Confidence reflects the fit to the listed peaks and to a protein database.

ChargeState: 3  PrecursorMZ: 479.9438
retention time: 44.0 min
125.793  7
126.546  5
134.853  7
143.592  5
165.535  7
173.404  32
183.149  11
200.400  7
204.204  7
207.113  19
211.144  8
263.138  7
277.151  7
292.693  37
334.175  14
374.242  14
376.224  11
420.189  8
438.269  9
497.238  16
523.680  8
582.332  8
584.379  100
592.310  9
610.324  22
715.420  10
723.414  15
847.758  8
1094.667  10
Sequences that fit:
- SFVYLLMPIVQK (very strong)
Mods: none; Elemental formula: C70H112N14O16S; Calculated monoisotopic mass: 1436.8101 Da; Precursor mass error: -0.4 ppm; Matched intensity: 70%; Cleavages seen: 6 of 11; Protein match: DNA polymerase III subunit beta (dnaN, A0A0D8FT37); Location: 357-368; Observed mass: 1436.810 Da
What each peak is:
183.149 → int(PI-28)
207.113 → a2
211.144 → int(PI)
263.138 → int(VY)
292.693 → y5^2
334.175 → b3
374.242 → y3
376.224 → int(VYL)
497.238 → b4
582.332 → a5
584.379 → y5
592.310 → b5-18
610.324 → b5
715.420 → y6
723.414 → b6

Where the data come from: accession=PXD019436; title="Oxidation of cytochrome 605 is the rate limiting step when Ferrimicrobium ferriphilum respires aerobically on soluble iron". Organism: Ferrimicrobium acidiphilum DSM 19497. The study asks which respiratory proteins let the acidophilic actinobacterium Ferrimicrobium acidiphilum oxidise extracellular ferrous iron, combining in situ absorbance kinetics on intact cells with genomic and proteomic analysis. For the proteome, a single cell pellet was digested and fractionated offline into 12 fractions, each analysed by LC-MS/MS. Sample details: strain: DSM 19497; material: cells. For digestion, trypsin was used. Instrument: Orbitrap Fusion; fragmentation: HCD.